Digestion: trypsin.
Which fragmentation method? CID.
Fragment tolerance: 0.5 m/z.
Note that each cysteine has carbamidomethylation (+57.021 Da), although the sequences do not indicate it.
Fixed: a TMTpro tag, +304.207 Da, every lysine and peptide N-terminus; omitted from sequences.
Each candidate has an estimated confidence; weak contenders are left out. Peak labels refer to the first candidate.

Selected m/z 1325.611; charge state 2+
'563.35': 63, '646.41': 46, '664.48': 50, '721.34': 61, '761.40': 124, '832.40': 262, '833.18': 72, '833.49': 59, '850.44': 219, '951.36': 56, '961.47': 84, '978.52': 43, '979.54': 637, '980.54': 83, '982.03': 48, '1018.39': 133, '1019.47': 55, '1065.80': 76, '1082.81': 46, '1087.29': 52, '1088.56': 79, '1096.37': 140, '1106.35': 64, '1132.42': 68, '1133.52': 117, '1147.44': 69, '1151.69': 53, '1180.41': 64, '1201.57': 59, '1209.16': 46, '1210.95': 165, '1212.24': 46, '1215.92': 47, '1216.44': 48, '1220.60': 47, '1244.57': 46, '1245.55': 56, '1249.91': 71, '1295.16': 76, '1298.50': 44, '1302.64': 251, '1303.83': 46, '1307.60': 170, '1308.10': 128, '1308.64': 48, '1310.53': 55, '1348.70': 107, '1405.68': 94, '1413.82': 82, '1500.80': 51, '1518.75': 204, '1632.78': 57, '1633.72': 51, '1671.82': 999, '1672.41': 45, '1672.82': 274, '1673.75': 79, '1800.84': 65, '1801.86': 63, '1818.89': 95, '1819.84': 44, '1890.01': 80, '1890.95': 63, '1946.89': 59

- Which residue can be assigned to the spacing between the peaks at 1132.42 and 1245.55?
  A difference of 113.13 is observed; it matches leucine or isoleucine (L/I), residue mass 113.08.

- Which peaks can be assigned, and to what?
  {"y7": 761.40, "y8 +A": 832.40, "y10 +GE": 1018.39, "y11 +N": 1132.42, "y12 +L": 1245.55, "y13 +G": 1302.64, "y17": 1671.82, "b4": 563.35, "b5 +T": 664.48, "b6 +G": 721.34, "b7 +E": 850.44, "b8 +E": 979.54, "b10 +PG": 1133.52, "b11 +S": 1220.60, "b12 +Q": 1348.70, "b13 +G": 1405.68, "b14 +L": 1518.75, "b15 +N": 1632.78, "b17 +GE": 1818.89, "b18 +A": 1890.01, "b19 +G": 1946.89, "b5-H2O": 646.41, "y9 or b8-H2O": 961.47, "b8 isotope": 980.54, "y10 isotope": 1019.47, "y13 isotope": 1303.83, "b15 isotope": 1633.72, "b17 isotope": 1819.84, "b18 isotope": 1890.95}

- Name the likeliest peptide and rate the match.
  1. SGGGTGEEPGSQGLNGEAGPEDSTR, 99%